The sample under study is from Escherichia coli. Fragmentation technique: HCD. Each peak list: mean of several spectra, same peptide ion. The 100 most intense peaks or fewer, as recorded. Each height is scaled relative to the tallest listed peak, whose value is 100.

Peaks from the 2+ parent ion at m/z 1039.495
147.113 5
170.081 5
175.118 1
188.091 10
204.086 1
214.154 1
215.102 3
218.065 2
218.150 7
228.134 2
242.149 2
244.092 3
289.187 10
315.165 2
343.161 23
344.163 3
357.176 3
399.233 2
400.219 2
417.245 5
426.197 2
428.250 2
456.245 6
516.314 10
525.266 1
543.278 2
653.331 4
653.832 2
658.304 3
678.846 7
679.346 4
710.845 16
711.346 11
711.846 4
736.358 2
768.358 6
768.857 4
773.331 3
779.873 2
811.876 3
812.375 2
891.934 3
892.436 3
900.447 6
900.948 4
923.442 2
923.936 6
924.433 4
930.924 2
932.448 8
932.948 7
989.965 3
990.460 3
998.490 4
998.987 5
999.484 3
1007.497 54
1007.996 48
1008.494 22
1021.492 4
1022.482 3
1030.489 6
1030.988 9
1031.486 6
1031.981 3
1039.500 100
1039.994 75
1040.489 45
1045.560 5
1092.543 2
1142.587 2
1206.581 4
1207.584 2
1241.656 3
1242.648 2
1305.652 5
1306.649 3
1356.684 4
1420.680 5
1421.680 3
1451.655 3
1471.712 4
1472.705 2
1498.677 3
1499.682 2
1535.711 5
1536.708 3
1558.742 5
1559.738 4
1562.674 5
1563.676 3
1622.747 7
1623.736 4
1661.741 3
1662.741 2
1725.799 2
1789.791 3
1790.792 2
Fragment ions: 147.11: y1, 218.15: y2, 289.19: y3, 417.25: y4, 516.31: y5, 1092.54: y10, 1206.58: y11, 1305.65: y12, 653.33: y12^2+, 1420.68: y13, 710.85: y13^2+, 1535.71: y14, 768.36: y14^2+, 1622.75: y15, 811.88: y15^2+, 932.45: y17^2+, 989.97: y18^2+, 215.10: b2, 343.16: b3, 456.25: b4, 543.28: b5, 658.30: b6, 773.33: b7, 1562.67: b14, 1661.74: b15, 1789.79: b16, 930.92: b17^2+, 399.23: y4-18, 400.22: y4-17, 1142.59: y11-64, 1241.66: y12-64, 1356.68: y13-64, 678.85: y13-64^2+, 1471.71: y14-64, 736.36: y14-64^2+, 1558.74: y15-64, 779.87: y15-64^2+, 900.45: y17-64^2+, 923.44: y17-18^2+, 923.94: y17-17^2+, 525.27: b5-18, 1498.68: b14-64, 1725.80: b16-64, 315.17: a3, 428.25: a4, 1007.50: precursor-64^2+, 1030.49: precursor-18^2+, 1030.99: precursor-17^2+, 1039.50: precursor^2+, 214.15: internal QL-28, 228.13: internal VQ, 242.15: internal QL, 244.09: internal DQ, 357.18: internal DQL, 344.16: b3 M+1, 653.83: y12^2+ M+1, 679.35: y13-64^2+ M+1, 711.35: y13^2+ M+1, 711.85: y13^2+ M+2, 768.86: y14^2+ M+1, 812.38: y15^2+ M+1, 900.95: y17-64^2+ M+1, 924.43: y17-17^2+ M+1, 932.95: y17^2+ M+1, 990.46: y18^2+ M+1, 1008.00: precursor-64^2+ M+1, 1008.49: precursor-64^2+ M+2, 1031.49: precursor-17^2+ M+1, 1031.98: precursor-17^2+ M+2, 1039.99: precursor^2+ M+1, 1040.49: precursor^2+ M+2, 1207.58: y11 M+1, 1242.65: y12-64 M+1, 1306.65: y12 M+1, 1421.68: y13 M+1, 1472.71: y14-64 M+1, 1499.68: b14-64 M+1, 1536.71: y14 M+1, 1559.74: y15-64 M+1, 1563.68: b14 M+1, 1623.74: y15 M+1, 1662.74: b15 M+1, 1790.79: b16 M+1
Peptide matches: {"VDQLSN(deam)DVNAM(ox)RSDVQAAK": "99%"}
PTMs: deamidation on N6 and oxidation on M11
Monoisotopic mass: 2076.9746 Da
From protein: Major outer membrane lipoprotein Lpp (lpp, P69776)
Position in protein: 41-59
Species: Escherichia coli